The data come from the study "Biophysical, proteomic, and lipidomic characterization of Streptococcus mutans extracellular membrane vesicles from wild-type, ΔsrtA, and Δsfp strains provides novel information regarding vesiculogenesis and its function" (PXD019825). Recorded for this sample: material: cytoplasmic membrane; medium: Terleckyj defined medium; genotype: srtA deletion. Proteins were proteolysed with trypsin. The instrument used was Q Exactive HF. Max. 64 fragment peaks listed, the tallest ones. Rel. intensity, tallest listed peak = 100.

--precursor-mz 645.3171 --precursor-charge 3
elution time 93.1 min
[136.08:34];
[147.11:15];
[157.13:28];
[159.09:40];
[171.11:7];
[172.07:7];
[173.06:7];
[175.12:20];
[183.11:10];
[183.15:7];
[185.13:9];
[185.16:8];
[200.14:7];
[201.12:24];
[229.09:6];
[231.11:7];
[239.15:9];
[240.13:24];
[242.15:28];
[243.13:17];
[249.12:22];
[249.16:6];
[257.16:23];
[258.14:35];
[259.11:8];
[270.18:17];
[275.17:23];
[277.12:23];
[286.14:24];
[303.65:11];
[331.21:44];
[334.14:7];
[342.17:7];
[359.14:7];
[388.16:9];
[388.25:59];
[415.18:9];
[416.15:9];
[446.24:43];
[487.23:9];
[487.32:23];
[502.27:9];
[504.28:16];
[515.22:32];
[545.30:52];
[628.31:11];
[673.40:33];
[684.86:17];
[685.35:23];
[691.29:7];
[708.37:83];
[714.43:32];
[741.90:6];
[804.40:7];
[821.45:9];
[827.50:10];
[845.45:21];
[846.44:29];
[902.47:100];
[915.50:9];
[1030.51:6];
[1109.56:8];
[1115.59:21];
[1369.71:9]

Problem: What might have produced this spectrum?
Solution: GDIEFEGGNIGGDWVIQK
Match confidence: confident

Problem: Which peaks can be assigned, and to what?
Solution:
m/z 147.11: y1+
m/z 159.09: W immonium
m/z 173.06: b2+
m/z 229.09: int GGN
m/z 257.16: y2-H2O+
m/z 258.14: a3+
m/z 275.17: y2+
m/z 286.14: b3+
m/z 334.14: int FEG
m/z 342.17: int GGNI
m/z 359.14: int GDW
m/z 388.25: y3+
m/z 415.18: b4+
m/z 416.15: int GGDW
m/z 487.32: y4+
m/z 673.40: y5+
m/z 691.29: b6+
m/z 845.45: y7+
m/z 902.47: y8+

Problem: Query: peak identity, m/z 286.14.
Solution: m/z 286.14: b3+, the first 3 residues (GDI), charge 1+.

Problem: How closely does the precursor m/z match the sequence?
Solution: The m/z should be 645.3145 in theory, so the error is +4.0 ppm.

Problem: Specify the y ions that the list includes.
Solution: y1, y2, y3, y4, y5, y7 and y8.